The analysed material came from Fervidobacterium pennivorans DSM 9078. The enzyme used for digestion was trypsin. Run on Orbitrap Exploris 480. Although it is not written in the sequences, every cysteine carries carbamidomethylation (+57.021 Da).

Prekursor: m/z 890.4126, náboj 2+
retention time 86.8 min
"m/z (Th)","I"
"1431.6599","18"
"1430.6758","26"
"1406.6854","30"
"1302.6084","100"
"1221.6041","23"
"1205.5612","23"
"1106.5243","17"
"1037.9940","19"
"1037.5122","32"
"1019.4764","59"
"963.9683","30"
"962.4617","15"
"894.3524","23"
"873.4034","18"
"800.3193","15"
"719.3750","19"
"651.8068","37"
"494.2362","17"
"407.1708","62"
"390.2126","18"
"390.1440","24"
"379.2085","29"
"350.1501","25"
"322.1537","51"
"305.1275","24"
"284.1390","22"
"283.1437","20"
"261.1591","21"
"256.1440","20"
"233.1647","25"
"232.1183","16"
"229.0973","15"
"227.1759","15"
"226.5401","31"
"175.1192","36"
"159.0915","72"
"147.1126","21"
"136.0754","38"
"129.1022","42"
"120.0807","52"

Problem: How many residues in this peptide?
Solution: The peptide is 16 residues long.

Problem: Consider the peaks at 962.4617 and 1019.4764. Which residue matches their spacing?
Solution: The interval measures 57.0147 and matches glycine (G), residue mass 57.0215.

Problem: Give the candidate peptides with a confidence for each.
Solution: WYGAPWGGADSEIGWK
Match confidence: 0.99

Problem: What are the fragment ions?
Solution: y_1-H2O (129.1022), immonium Y (136.0754), y_1 (147.1126), immonium W (159.0915), int. PW-CO (256.1440), int. PW (284.1390), a_2 (322.1537), b_2 (350.1501), y_3 (390.2126), b_3 (407.1708), y_12++ (651.8068), y_6 (719.3750), y_9 (962.4617), y_10 (1019.4764), y_11 (1205.5612), y_12 (1302.6084), y_14 (1430.6758)